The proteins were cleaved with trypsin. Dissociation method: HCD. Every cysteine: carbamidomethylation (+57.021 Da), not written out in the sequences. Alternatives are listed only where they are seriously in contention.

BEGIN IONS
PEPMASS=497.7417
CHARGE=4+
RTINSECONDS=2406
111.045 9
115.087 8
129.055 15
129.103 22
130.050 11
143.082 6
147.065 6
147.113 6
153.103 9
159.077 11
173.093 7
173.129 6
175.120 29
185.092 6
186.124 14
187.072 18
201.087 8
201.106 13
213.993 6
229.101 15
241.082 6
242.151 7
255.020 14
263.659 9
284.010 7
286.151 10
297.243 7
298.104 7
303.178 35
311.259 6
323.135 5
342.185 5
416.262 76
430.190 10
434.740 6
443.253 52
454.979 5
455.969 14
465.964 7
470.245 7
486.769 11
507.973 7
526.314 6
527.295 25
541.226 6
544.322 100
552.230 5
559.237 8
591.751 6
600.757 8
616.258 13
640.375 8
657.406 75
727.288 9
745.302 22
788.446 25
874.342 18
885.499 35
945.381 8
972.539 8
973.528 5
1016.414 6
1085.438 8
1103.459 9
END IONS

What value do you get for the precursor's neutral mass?
1986.938 Da, calculated as (m/z − 1.00728) × 4.

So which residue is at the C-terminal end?
Arginine [R].

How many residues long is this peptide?
The peptide has 18 residues.

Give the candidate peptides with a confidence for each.
#1 GKEDEGEEAASPMLQIQR 0.99

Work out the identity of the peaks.
- 115.087: AA-CO internal
- 143.082: AA internal
- 159.077: AS internal
- 173.093: EA-CO internal
- 175.120: y1
- 185.092: SP internal
- 186.124: b2
- 187.072: EG internal
- 201.087: EA internal
- 201.106: PM-CO internal
- 229.101: PM internal
- 242.151: LQ internal
- 286.151: y2-NH3
- 303.178: y2
- 342.185: PML internal
- 416.262: y3
- 430.190: b4
- 434.740: y7-NH3++
- 443.253: y7++
- 470.245: PMLQ internal
- 486.769: y8++
- 526.314: y4-H2O
- 527.295: y4-NH3
- 541.226: b5-H2O
- 544.322: y4
- 552.230: b11++
- 559.237: b5
- 591.751: b12-H2O++
- 600.757: b12++
- 616.258: b6
- 640.375: y5-NH3
- 657.406: y5
- 727.288: b7-H2O
- 745.302: b7
- 788.446: y6
- 874.342: b8
- 885.499: y7
- 945.381: b9
- 972.539: y8
- 1016.414: b10
- 1085.438: b11-H2O
- 1103.459: b11